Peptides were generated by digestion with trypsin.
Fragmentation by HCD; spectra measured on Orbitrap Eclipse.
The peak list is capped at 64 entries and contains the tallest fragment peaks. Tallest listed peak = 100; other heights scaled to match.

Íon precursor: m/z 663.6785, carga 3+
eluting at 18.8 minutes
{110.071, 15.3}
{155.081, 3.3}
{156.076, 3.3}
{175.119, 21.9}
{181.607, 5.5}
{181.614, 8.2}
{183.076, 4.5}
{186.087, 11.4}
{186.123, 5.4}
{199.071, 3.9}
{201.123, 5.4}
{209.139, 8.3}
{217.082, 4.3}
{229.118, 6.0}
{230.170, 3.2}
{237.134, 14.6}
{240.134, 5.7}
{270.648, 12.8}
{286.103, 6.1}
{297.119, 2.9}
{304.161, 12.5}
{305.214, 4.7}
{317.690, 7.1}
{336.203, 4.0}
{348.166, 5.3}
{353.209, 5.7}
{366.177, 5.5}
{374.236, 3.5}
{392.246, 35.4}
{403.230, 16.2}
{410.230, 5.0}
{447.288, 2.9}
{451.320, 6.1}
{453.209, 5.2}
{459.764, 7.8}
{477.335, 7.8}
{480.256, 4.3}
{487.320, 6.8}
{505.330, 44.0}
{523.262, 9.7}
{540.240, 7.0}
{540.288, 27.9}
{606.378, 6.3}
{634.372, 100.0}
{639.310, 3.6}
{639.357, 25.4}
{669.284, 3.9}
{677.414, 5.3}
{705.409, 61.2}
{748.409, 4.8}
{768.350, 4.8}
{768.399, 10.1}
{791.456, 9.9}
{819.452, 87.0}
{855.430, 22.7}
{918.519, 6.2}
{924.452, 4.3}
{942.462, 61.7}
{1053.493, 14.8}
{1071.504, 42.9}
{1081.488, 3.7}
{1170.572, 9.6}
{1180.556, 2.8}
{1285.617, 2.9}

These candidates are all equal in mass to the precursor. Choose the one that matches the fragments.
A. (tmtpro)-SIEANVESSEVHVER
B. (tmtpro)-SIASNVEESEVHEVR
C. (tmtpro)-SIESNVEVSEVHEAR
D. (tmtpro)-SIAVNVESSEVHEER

(tmtpro)-SIEANVESSEVHVER, listed as A.

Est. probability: 99%
Peak annotations: 175.119 y1+, 304.161 y2+, 403.230 y3+, 540.288 y4+, 270.648 y4++, 639.357 y5+, 768.399 y6+, 855.430 y7+, 942.462 y8+, 1071.504 y9+, 1170.572 y10+, 392.246 b1+, 505.330 b2+, 634.372 b3+, 705.409 b4+, 819.452 b5+, 918.519 b6+, 523.262 y4-NH3+, 924.452 y8-H2O+, 1053.493 y9-H2O+, 487.320 b2-H2O+, 477.335 a2+, 606.378 a3+, 677.414 a4+, 791.456 a5+, 186.087 int AN, 199.071 int ES-H2O, 201.123 int VE-CO, 209.139 int VH-CO, 217.082 int ES, 229.118 int VE, 237.134 int VH, 336.203 int VHV, 348.166 int EVH-H2O, 366.177 int EVH, 453.209 int SEVH, 110.071 immonium H, 305.214 cleaved tag